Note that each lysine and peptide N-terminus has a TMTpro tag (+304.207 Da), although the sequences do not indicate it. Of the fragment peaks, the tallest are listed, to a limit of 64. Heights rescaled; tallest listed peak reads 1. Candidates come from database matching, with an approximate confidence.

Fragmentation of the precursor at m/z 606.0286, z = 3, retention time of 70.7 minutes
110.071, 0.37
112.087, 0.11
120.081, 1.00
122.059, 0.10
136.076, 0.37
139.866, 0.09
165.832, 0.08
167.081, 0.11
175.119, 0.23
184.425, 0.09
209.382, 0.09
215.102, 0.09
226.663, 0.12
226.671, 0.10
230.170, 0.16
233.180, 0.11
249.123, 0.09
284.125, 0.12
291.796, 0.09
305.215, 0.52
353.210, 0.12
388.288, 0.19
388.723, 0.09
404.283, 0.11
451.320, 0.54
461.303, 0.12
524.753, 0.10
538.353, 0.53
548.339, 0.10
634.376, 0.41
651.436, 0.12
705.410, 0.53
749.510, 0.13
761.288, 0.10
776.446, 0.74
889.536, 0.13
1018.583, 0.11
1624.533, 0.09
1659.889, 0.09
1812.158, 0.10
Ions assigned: [(451.320, "y1"), (538.353, "y2"), (651.436, "y3"), (634.376, "b3"), (705.410, "b4"), (776.446, "b5"), (889.536, "b6"), (1018.583, "b7"), (120.081, "imm F"), (305.215, "cleaved tag")]
Top candidate: SIEAAIEFISK
Chance of being right: 0.99
Competing matches: none
Mods: only the fixed ones; Chemical formula: C71[13C]14H140N14[15N]4O24; Precursor error: +0.0 ppm; Intensity explained: 55%; Bonds covered: 8 of 10; Observed mass: 1815.064 Da

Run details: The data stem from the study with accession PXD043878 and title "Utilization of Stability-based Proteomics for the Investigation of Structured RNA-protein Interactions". Derived from Homo sapiens. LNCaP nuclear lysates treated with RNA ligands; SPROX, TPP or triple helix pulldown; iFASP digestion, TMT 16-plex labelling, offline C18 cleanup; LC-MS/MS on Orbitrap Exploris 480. Experimental condition: strain: LNCaP; material: nuclear lysate. For digestion, trypsin was used. Peptides were fragmented with HCD and the spectra were recorded on Orbitrap Exploris 480.